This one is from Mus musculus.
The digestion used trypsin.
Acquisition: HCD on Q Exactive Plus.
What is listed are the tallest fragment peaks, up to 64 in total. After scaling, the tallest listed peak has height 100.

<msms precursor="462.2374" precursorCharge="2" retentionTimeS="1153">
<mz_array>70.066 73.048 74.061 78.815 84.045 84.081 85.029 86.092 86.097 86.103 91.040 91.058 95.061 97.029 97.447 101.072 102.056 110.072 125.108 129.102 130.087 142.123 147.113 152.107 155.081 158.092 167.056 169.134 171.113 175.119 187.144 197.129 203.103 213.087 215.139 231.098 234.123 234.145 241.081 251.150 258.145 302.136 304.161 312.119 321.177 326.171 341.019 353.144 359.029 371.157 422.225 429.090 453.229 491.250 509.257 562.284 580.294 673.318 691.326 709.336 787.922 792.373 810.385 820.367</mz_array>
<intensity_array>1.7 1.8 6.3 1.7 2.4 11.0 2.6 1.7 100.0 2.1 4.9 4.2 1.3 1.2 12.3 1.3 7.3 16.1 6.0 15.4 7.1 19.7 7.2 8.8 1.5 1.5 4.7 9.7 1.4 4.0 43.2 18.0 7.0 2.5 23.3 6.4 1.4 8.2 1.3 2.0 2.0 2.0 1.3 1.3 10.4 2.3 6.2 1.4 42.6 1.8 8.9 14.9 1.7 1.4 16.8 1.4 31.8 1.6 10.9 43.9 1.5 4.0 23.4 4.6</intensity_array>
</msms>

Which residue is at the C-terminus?
It is lysine (K).

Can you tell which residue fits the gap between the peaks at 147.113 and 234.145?
Observed 87.032, residue mass 87.032, matched to serine (S).

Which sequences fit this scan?
LTEASTSSK
How sure: firm, 99%

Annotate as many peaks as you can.
immonium T 74.06 | immonium E-H2O 84.05 | immonium K-NH3 84.08 | immonium L/I 86.10 | immonium E 102.06 | y(1)-H2O 129.10 | y(1)-NH3 130.09 | y(1) 147.11 | a(2) 187.14 | b(2)-H2O 197.13 | y(4)-NH3^2+ 203.10 | internal-TE-H2O 213.09 | b(2) 215.14 | internal-TE 231.10 | y(2) 234.15 | internal-TEA 302.14 | y(3) 321.18 | b(3)-H2O 326.17 | y(4) 422.23 | parent-H2O^2+ 453.23 | y(5)-H2O 491.25 | y(5) 509.26 | y(6)-H2O 562.28 | y(6) 580.29 | y(7)-H2O 691.33 | y(7) 709.34 | y(8)-H2O 792.37 | y(8) 810.39

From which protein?
Calmin (Clmn, Q8C5W0), residues 873 to 881.